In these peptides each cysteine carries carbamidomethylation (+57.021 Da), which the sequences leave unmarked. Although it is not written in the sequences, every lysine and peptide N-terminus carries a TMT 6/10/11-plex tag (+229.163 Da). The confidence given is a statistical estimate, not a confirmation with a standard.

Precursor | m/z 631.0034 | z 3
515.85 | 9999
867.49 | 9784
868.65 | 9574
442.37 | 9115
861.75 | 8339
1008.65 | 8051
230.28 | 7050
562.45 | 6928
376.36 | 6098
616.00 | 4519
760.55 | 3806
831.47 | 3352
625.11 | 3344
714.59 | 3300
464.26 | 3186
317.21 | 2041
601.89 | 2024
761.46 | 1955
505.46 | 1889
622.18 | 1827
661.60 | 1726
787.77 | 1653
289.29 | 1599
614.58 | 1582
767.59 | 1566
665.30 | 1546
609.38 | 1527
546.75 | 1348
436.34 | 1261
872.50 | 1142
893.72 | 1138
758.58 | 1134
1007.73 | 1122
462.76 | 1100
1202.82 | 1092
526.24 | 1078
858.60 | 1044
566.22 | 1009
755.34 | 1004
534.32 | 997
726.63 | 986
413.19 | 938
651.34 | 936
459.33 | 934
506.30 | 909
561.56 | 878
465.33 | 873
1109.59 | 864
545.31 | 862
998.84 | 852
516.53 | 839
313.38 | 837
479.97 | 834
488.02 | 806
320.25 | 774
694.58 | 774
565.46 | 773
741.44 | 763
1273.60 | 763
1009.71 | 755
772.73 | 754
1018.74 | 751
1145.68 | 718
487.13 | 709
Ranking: {"SFPQGFDTVVGEK + a sodium ion in place of a proton (+21.982 Da) (site open)": "90%"}
Protein: ATP-binding cassette sub-family B member 10, mitochondrial (Abcb10, Q9JI39) | Location: 583-595 | Organism: Mus musculus
Assigned peaks:
515.85: b7^2+
861.75: y6
562.45: y3
376.36: y1
616.00: b9^2+
760.55: y5
625.11: prec-18^3+
714.59: y11^2+
464.26: b2
317.21: b1
601.89: y9^2+
761.46: y5 M+1
505.46: y2
661.60: y4
289.29: a1
436.34: a2
893.72: b6
758.58: b12^2+
1202.82: y9
566.22: b8^2+
561.56: b3
465.33: b2 M+1
545.31: y3-17
1145.68: y8

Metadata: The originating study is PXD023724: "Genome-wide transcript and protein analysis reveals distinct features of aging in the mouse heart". The biological material was derived from Mus musculus. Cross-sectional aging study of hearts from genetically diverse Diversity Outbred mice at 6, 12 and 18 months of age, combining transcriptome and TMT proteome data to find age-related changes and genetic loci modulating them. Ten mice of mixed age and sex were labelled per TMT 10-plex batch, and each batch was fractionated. Sample conditions: strain: Diversity Outbred; material: heart; mixed in run: 10 mice of ages 6, 12 and 18 months, both sexes. Enzymatic digestion was performed using trypsin. The instrument in this experiment was Orbitrap Fusion; ions were fragmented by CID. The fragment scans are low resolution (about ±0.5 m/z).